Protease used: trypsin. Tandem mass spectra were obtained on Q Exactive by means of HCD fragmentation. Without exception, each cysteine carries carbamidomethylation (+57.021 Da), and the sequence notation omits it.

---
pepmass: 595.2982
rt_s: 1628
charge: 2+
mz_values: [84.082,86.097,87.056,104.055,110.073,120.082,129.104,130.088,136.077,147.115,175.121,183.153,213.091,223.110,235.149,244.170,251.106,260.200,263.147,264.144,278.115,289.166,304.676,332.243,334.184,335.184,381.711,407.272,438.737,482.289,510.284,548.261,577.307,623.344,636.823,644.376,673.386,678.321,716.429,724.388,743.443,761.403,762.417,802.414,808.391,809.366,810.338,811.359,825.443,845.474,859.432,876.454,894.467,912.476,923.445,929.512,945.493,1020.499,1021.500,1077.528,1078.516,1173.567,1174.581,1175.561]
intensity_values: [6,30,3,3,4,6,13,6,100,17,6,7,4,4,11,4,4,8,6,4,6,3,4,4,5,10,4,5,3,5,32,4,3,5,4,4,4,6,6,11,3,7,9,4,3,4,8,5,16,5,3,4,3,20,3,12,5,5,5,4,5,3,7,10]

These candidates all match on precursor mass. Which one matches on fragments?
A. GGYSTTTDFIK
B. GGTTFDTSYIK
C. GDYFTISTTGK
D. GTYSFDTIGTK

Answer: A, GGYSTTTDFIK. Matches (b and y ions) = 8 for A, 3 for B, 1 for C and 1 for D.

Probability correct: 0.99
Annotation: 84.08: imm K-NH3 | 86.10: imm L/I | 87.06: a2+ | 120.08: imm F | 129.10: y1-H2O+ | 130.09: y1-NH3+ | 136.08: imm Y | 147.12: y1+ | 223.11: YS-CO internal | 251.11: YS internal | 260.20: y2+ | 278.12: b3+ | 407.27: y3+ | 623.34: y5+ | 724.39: y6+ | 825.44: y7+ | 894.47: y8-H2O+ | 912.48: y8+